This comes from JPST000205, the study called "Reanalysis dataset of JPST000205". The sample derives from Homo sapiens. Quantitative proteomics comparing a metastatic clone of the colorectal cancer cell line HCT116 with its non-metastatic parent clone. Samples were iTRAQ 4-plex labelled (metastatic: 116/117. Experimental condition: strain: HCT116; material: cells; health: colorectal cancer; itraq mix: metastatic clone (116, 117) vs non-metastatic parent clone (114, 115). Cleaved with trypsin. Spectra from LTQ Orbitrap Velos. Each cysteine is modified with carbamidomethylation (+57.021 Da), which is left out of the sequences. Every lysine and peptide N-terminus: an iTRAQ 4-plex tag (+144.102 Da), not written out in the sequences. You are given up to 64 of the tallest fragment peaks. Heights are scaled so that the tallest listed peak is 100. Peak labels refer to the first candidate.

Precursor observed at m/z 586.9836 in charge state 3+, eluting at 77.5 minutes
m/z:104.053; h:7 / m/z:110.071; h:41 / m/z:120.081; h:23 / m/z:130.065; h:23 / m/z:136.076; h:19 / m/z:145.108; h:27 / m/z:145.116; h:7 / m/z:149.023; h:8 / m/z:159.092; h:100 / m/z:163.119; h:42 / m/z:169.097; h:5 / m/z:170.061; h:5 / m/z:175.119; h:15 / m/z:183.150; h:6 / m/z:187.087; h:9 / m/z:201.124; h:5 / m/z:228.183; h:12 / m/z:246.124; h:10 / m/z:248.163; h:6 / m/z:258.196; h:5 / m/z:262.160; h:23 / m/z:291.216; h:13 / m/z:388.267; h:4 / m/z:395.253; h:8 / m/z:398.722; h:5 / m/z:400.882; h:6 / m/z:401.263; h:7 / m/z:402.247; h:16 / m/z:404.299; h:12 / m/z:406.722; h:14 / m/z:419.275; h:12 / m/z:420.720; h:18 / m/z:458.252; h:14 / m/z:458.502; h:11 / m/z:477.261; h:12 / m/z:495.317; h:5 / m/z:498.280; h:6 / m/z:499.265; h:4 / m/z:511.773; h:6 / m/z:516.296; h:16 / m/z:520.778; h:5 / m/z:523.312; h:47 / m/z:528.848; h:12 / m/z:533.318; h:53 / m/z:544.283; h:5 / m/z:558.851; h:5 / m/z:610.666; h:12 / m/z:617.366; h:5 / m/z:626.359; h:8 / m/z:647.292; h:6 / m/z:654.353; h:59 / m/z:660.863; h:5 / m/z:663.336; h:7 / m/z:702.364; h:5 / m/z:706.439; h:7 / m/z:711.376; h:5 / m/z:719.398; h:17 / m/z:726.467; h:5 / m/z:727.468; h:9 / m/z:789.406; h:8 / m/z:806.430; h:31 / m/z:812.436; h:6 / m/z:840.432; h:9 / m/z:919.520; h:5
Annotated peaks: 291.216 -> y1, 419.275 -> y2, 533.318 -> y3, 719.398 -> y4, 806.430 -> y5, 919.520 -> y6, 258.196 -> b1, 395.253 -> b2, 523.312 -> b3, 262.160 -> b3++, 654.353 -> b4, 840.432 -> b5, 420.720 -> b5++, 477.261 -> b6++, 520.778 -> b7++, 401.263 -> y2-H2O, 402.247 -> y2-NH3, 516.296 -> y3-NH3, 702.364 -> y4-NH3, 789.406 -> y5-NH3, 511.773 -> b7-H2O++, 495.317 -> a3, 626.359 -> a4, 812.436 -> a5, 201.124 -> internal LS, 104.053 -> imm(M), 110.071 -> imm(H), 159.092 -> imm(W), 145.108 -> whole tag
Peptide call: LHQMWLSWNQK
Confidence: confident
Formula: C76[13C]6H123N21[15N]2O18S; Error: +0.6 ppm; Share of listed intensity explained: 62%; Bonds covered: 10 of 10; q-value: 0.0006; Source protein: Perilipin-3 (PLIN3, O60664)